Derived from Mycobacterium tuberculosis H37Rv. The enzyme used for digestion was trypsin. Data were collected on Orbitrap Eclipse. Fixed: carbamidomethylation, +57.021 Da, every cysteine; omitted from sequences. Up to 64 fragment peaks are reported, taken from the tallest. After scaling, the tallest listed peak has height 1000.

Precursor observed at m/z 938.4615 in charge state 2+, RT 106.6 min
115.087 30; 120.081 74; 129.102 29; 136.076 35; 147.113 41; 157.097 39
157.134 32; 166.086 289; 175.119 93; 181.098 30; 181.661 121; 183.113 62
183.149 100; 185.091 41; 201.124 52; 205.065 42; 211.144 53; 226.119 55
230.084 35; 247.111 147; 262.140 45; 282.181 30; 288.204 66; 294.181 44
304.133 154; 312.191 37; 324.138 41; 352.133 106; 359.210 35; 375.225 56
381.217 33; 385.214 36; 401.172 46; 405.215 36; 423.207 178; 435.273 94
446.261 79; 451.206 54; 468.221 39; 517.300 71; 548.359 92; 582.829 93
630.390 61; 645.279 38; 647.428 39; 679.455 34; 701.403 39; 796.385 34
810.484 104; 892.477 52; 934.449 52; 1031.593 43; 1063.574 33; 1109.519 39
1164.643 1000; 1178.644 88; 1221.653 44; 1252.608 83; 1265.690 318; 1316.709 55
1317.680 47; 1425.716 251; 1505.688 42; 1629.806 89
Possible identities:
- VM(+15.99)GFCTPQEYVLFLR - 99%
Error: +1.4 ppm | Source protein: GDP-polyphosphate phosphotransferase (ppk2, O05877) | Species: Mycobacterium tuberculosis | Observed mass: 1874.908 Da | Residues the ladder does not order: V1-M2, P7-E9
Matched peaks:
1164.643  y9
1265.690  y10
1425.716  y11
423.207  a4
304.133  b3
247.111  b2
352.133  internal M(+15.99)GF
810.484  y6
435.273  y3
582.829  y9++
175.119  y1
548.359  y4
1629.806  y13
120.081  immonium F
288.204  y2
183.113  b2-CH4SO
630.390  y5-NH3
226.119  internal PQ
451.206  b4
205.065  internal M(+15.99)G
647.428  y5
136.076  immonium Y